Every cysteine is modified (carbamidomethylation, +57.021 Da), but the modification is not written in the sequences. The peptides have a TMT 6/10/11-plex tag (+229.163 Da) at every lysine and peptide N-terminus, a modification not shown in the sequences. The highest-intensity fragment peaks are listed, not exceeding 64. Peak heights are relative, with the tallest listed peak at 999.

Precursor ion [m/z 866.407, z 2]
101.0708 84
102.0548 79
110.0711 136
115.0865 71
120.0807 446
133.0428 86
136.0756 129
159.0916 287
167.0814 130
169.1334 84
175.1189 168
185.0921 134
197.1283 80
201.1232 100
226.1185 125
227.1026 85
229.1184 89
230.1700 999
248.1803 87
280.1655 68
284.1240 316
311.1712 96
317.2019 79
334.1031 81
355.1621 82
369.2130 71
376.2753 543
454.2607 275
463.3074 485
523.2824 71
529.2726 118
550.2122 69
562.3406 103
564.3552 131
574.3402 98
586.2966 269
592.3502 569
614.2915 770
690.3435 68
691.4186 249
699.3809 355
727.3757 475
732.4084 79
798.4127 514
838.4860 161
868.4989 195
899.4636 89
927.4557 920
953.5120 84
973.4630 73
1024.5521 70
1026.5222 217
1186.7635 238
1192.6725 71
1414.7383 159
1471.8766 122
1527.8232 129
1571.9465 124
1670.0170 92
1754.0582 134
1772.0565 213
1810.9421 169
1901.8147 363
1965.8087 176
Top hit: SHCDYM[Oxidation]ESTK
Confidence: probable, 95%
Next best: -
Bond coverage: 5 of 9; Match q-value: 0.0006; From protein: Uncharacterized protein C10orf105 (C10orf105, Q8TEF2); Protein positions: 123-132; Measured neutral mass: 1730.799 Da
Peak annotations:
- y1, 376.2753
- y3, 564.3552
- b1, 317.2019
- b2, 454.2607
- b3, 614.2915
- a3, 586.2966
- Imm-E, 102.0548
- Imm-H, 110.0711
- Imm-C(cam), 133.0428
- Imm-Y, 136.0756
- tag ion, 230.1700

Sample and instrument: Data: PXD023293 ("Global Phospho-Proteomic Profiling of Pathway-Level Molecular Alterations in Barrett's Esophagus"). Taxonomy: Homo sapiens. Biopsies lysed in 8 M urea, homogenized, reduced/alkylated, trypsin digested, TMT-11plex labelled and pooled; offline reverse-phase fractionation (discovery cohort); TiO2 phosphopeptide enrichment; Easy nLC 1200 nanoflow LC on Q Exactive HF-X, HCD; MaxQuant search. Sample details: material: esophageal biopsy; multiplexed: Barrett's esophagus, paired adjacent normal and non-Barrett's control biopsies. Proteolysis was carried out with trypsin. Source instrument: Q Exactive HF-X. Processing: isotope clusters collapsed and converted to charge 1; other peaks left as measured.